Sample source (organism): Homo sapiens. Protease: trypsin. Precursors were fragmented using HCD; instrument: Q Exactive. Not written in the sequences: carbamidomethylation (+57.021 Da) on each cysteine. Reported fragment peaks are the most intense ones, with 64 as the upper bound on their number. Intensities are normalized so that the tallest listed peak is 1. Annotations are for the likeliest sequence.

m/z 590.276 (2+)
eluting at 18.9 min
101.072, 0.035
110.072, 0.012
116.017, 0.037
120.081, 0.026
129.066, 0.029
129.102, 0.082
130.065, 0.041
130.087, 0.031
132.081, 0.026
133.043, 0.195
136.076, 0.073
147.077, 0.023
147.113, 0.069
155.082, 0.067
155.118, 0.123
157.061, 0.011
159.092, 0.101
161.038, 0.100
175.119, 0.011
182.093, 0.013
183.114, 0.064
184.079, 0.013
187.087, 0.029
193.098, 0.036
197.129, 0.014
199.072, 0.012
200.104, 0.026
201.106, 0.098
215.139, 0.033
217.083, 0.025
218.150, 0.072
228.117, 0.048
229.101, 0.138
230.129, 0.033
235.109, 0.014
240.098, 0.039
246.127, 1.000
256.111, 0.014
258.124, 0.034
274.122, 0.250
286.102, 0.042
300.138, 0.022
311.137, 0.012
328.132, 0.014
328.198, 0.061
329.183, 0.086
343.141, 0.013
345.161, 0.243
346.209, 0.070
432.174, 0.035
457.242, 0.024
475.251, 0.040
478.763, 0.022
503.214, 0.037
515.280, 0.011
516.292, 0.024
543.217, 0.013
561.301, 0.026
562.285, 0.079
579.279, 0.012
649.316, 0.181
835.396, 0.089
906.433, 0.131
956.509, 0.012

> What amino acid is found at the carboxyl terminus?
K, that is, lysine.

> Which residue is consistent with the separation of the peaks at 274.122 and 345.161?
The peaks are 71.039 apart, matching alanine (A) with residue mass 71.037.

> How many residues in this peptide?
The peptide has 10 residues.

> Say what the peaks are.
a2+ = 246.127, b2+ = 274.122, b3+ = 345.161, a1+ = 133.043, y6+ = 649.316, y8+ = 906.433, immonium W = 159.092, y7+ = 835.396, y3-NH3+ = 329.183, y1-H2O+ = 129.102, y5+ = 562.285, y2+ = 218.150, y3+ = 346.209, y1+ = 147.113, y3-H2O+ = 328.198, y4+ = 475.251, immonium Q = 101.072, int. SSEQ = 432.174, int. AW = 258.124, int. AW-CO = 230.129, y1-NH3+ = 130.087, int. QA = 200.104, int. SE = 217.083, y4-H2O+ = 457.242, b2-H2O+ = 256.111, int. SE-H2O = 199.072

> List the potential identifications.
CLAWSSEQAK (confidence 99%)

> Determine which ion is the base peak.
The peak at m/z 246.127 is the ion a2+, which here means the first 2 residues (CL), charge 1+, minus CO.

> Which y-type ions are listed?
y1, y2, y3, y4, y5, y6, y7 and y8.

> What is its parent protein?
Prothrombin (F2, P00735, Bos taurus), residues 235 to 244.